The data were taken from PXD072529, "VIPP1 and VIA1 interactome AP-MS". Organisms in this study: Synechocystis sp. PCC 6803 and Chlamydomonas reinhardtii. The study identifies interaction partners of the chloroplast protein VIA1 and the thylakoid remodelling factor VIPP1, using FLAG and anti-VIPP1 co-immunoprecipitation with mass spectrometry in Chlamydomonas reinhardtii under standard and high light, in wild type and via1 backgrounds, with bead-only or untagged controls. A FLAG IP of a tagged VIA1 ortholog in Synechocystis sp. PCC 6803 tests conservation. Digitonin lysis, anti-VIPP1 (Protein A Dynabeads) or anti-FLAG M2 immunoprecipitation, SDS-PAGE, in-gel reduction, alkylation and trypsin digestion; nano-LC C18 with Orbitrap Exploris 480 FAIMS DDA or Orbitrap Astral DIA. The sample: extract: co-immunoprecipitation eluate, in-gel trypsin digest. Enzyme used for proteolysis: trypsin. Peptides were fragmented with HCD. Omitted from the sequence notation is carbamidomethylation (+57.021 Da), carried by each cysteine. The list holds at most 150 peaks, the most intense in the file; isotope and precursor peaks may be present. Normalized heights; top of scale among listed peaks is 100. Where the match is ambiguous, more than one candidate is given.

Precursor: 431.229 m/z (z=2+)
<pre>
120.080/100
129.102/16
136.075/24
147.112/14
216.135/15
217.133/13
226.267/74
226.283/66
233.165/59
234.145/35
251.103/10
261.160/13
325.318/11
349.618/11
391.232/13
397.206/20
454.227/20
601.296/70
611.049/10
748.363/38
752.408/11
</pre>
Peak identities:
147.112  y1+ +K
234.145  y2+ +S
397.206  y3+ +Y
454.227  y4+ +G
601.296  y5+ +F
748.363  y6+ +F
261.160  b2+ +LF
129.102  y1-H2O+
216.135  y2-H2O+
233.165  a2+
251.103  int YS
120.080  imm F
136.075  imm Y
Leading candidate: LFFGYSK
P(correct): 99%
Close rivals: none in contention
PTMs: none
Chemical formula: C44H60N8O10
Calculated monoisotopic mass: 860.4432 Da
Bonds covered: 6 of 6
Protein: Probable bifunctional methylthioribulose-1-phosphate dehydratase/enolase-phosphatase E1 (CHLRE_01g016528v5, A0A2K3E5R9)
Position in protein: 406-412
Taxon: Chlamydomonas reinhardtii